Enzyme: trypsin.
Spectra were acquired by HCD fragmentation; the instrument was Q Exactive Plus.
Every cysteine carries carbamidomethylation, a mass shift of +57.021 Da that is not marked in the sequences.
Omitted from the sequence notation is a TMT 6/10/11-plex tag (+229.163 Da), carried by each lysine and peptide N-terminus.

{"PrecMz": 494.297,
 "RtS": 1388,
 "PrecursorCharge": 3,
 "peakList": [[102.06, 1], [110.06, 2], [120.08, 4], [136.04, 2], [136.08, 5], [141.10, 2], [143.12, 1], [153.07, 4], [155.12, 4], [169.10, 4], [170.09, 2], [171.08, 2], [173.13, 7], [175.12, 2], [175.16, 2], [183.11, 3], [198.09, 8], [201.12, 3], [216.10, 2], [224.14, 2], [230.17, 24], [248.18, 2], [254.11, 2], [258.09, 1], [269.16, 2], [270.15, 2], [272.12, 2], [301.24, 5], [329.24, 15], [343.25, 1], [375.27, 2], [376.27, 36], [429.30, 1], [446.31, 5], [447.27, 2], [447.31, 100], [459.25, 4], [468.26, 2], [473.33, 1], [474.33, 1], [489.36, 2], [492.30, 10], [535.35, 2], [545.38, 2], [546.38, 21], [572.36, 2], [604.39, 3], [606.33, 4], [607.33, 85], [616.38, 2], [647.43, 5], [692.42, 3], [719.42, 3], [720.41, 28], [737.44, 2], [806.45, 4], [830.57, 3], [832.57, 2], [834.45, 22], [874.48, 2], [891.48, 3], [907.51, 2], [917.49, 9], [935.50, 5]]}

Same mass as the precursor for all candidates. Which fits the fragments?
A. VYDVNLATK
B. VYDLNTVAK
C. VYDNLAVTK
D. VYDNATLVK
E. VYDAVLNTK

Choice B, VYDLNTVAK. Matched b and y ions: 4 for A, 10 for B, 6 for C, 4 for D and 4 for E.

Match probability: 0.99
Interpreted peaks: 376.27 [y1+] | 447.31 [y2+] | 546.38 [y3+] | 647.43 [y4+] | 329.24 [b1+] | 492.30 [b2+] | 607.33 [b3+] | 720.41 [b4+] | 834.45 [b5+] | 935.50 [b6+] | 917.49 [b6-H2O+] | 301.24 [a1+] | 692.42 [a4+] | 806.45 [a5+] | 907.51 [a6+] | 173.13 [internal-TV-CO] | 183.11 [internal-TV-H2O] | 198.09 [internal-NT-H2O] | 201.12 [internal-TV] | 216.10 [internal-NT] | 136.08 [imm(Y)] | 230.17 [tag ion]